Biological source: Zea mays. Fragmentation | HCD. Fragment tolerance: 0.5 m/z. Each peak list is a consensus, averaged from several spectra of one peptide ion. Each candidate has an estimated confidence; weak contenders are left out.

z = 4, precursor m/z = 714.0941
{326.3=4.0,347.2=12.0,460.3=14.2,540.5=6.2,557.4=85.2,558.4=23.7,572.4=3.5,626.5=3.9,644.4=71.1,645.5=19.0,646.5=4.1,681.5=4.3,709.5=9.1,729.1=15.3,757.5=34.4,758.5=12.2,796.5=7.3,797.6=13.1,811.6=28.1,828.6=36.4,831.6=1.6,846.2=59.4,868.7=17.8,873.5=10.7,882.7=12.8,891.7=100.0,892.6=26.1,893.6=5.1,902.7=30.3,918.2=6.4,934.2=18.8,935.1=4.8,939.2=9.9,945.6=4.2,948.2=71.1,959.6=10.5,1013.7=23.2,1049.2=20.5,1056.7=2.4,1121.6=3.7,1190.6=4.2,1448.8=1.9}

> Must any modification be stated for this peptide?
Yes, modified as follows: carbamidomethylation on C15.

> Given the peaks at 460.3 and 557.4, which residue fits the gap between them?
Gap 97.1: proline (P), residue mass 97.1.

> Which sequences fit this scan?
SLEELHSLPDHDTFC[+57.0215]LMALSPLDGR
Probability correct: 99%

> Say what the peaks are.
y3+ = 347.2 | y4+ = 460.3 | y5-NH3+ = 540.5 | y5+ = 557.4 | y5+ 13C = 558.4 | b5+ = 572.4 | y6-H2O+ = 626.5 | y6+ = 644.4 | y6+ 13C = 645.5 | b6+ = 709.5 | b13-H2O++ = 729.1 | y7+ = 757.5 | y7+ 13C = 758.5 | b7+ = 796.5 | b14++ = 811.6 | y8+ = 828.6 | b15-H2O++ = 882.7 | b15++ = 891.7 | b16-H2O++ = 939.2 | b16++ = 948.2 | y9+ = 959.6 | b17++ = 1013.7 | b18++ = 1049.2 | b10+ = 1121.6

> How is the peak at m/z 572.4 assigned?
Peak m/z 572.4 -> b5+: the first 5 residues (SLEEL), charge 1+.